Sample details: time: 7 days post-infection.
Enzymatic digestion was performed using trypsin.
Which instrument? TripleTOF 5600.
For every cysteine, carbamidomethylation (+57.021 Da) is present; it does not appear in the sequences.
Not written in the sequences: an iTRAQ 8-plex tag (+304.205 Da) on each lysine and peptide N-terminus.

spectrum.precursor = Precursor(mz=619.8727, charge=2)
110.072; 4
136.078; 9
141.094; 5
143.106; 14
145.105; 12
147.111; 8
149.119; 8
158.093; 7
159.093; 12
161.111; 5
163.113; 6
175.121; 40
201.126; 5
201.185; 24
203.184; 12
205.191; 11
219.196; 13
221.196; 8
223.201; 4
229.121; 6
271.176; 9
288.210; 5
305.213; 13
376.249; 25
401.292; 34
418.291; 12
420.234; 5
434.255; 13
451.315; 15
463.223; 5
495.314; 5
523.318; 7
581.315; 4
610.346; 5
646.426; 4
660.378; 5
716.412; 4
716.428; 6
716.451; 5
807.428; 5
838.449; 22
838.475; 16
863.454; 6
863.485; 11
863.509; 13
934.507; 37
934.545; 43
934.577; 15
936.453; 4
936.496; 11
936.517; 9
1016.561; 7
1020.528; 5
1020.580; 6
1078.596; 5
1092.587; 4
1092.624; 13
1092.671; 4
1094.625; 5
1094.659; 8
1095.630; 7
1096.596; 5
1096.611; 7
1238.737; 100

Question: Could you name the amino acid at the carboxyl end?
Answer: R (arginine).

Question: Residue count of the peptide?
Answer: 8 residues.

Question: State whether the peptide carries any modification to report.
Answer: Modifications to report: none.

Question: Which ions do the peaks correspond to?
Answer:
- 175.121: y1
- 401.292: y3
- 716.428: y6
- 863.509: y7
- 376.249: b1
- 523.318: b2
- 610.346: b3
- 838.449: b5
- 158.093: y1-NH3
- 271.176: y2-NH3
- 495.314: a2
- 1238.737: parent
- 305.213: whole tag

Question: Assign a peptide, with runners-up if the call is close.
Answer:
1. AFSIDIIR	99%